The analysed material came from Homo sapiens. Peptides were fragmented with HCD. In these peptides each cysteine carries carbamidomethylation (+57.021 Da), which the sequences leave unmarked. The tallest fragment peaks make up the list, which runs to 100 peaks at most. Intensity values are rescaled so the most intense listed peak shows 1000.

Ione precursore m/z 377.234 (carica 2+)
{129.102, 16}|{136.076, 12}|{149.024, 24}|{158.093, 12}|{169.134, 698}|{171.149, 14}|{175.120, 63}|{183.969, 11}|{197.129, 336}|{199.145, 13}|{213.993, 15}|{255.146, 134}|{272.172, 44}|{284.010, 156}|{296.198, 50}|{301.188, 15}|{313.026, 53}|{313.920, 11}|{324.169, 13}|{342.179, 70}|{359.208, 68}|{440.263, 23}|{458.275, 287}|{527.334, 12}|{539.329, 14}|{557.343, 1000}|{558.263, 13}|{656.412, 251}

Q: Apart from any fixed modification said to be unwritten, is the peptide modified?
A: Modifications to report: none.

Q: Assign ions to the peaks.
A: y1-NH3 = 158.093; a2 = 169.134; int(VV-CO) = 171.149; y1 = 175.120; b2 = 197.129; int(VV) = 199.145; y2-NH3 = 255.146; y2 = 272.172; b3 = 296.198; y3-NH3 = 342.179; y3 = 359.208; y4-H2O = 440.263; y4 = 458.275; y5-H2O = 539.329; y5 = 557.343; y6 = 656.412

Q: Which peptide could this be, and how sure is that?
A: PVVVSPR, 99%

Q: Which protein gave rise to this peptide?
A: ETS-related transcription factor Elf-1 (ELF1, P32519), residues 428 to 434.

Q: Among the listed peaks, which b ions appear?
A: b2 and b3.

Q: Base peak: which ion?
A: m/z 557.343 is assigned as y5, that is, the last 5 residues (VVSPR), charge 1+.

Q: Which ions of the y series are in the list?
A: y1, y2, y3, y4, y5 and y6.